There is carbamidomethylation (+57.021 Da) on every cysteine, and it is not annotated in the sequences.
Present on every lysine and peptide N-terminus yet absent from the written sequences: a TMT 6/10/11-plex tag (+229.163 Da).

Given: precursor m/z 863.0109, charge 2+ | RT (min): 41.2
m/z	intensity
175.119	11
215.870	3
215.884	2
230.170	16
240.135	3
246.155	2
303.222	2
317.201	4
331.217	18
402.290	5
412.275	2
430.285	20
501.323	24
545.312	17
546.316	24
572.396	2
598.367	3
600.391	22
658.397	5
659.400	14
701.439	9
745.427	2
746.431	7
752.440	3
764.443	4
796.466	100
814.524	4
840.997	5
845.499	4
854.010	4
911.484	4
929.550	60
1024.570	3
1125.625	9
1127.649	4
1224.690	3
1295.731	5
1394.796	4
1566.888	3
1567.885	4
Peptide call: TVAVTLDPTPAAIAR (confidence 0.98)
Modified residues: only the fixed ones | Molecular formula: C74[13C]4H134N19[15N]O23 | Calculated mass: 1724.0035 Da | Precursor error: +2.2 ppm | Backbone bonds with an ion: 11 of 14 | Organism: Oceanidesulfovibrio marinus | Observed mass: 1724.007 Da | Residues whose order the peaks leave open: P8-T9, P10-A11, A12-I13
Identified fragments:
m/z 175.12: y1
m/z 246.16: y2
m/z 598.37: y6
m/z 796.47: y8
m/z 911.48: y9
m/z 1024.57: y10
m/z 1125.63: y11
m/z 1394.80: y14
m/z 331.22: b1
m/z 430.29: b2
m/z 501.32: b3
m/z 600.39: b4
m/z 701.44: b5
m/z 814.52: b6
m/z 929.55: b7
m/z 1127.65: b9
m/z 1295.73: b11
m/z 412.28: b2-H2O
m/z 303.22: a1
m/z 402.29: a2
m/z 572.40: a4
m/z 854.01: precursor-H2O++
m/z 240.14: int. PAA
m/z 230.17: tag ion

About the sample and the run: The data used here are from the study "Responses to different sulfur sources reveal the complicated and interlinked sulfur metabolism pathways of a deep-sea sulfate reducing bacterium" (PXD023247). The sample under study is from Oceanidesulfovibrio marinus. The proteins underwent trypsin digestion. MS/MS on Q Exactive Plus, fragmentation by HCD.